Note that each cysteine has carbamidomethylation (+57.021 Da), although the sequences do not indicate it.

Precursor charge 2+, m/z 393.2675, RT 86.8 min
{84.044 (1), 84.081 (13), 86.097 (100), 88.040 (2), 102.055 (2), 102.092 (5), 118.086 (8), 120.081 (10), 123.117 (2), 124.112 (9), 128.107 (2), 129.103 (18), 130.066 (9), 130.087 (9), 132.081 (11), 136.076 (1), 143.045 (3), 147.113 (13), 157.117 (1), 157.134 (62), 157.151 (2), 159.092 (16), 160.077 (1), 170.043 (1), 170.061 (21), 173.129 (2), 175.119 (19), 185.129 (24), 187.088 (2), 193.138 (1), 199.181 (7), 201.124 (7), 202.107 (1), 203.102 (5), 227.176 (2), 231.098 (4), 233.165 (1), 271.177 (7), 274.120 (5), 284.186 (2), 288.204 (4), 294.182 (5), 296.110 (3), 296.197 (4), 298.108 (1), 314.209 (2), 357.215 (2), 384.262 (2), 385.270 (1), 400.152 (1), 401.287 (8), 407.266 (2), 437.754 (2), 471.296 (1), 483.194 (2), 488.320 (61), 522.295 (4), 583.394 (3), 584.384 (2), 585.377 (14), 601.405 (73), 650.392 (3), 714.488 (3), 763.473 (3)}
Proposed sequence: ALLSLIR, probability 65%; else ALISLLR, probability 30%
Mass alone cannot separate the I and L versions.
Matched peaks, taking the likeliest candidate:
{84.044 (1) = n/a, 84.081 (13) = n/a, 86.097 (100) = immonium L/I, 88.040 (2) = n/a, 102.055 (2) = n/a, 102.092 (5) = n/a, 118.086 (8) = n/a, 120.081 (10) = n/a, 123.117 (2) = n/a, 124.112 (9) = n/a, 128.107 (2) = n/a, 129.103 (18) = n/a, 130.066 (9) = n/a, 130.087 (9) = n/a, 132.081 (11) = n/a, 136.076 (1) = n/a, 143.045 (3) = n/a, 147.113 (13) = n/a, 157.117 (1) = n/a, 157.134 (62) = a2, 157.151 (2) = n/a, 159.092 (16) = n/a, 160.077 (1) = n/a, 170.043 (1) = n/a, 170.061 (21) = n/a, 173.129 (2) = LS-CO internal, 175.119 (19) = y1, 185.129 (24) = b2, 187.088 (2) = n/a, 193.138 (1) = n/a, 199.181 (7) = LL-CO internal, 201.124 (7) = LS internal, 202.107 (1) = n/a, 203.102 (5) = n/a, 227.176 (2) = LL internal, 231.098 (4) = n/a, 233.165 (1) = n/a, 271.177 (7) = y2-NH3, 274.120 (5) = n/a, 284.186 (2) = n/a, 288.204 (4) = y2, 294.182 (5) = n/a, 296.110 (3) = n/a, 296.197 (4) = LLS-H2O internal, 298.108 (1) = n/a, 314.209 (2) = LLS internal, 357.215 (2) = n/a, 384.262 (2) = p-H2O^2+, 385.270 (1) = n/a, 400.152 (1) = n/a, 401.287 (8) = y3, 407.266 (2) = n/a, 437.754 (2) = n/a, 471.296 (1) = y4-NH3, 483.194 (2) = n/a, 488.320 (61) = y4, 522.295 (4) = n/a, 583.394 (3) = y5-H2O, 584.384 (2) = y5-NH3, 585.377 (14) = n/a, 601.405 (73) = y5, 650.392 (3) = n/a, 714.488 (3) = y6, 763.473 (3) = n/a}
Further peaks fit a co-eluting peptide: WTELKDLFK, 3+, precursor 393.89. Ions: y1 147.113, y2 294.182, y3 407.266, y4 522.295, y5 650.392, y6 763.473

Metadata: Species: Bombyx mori. Conditions of this sample: material: whole animal; time: pupa, day 3 post-pupation; stage: pupa. Proteolysis was carried out with trypsin. Mass spectrometer Orbitrap Exploris 480, fragmentation HCD.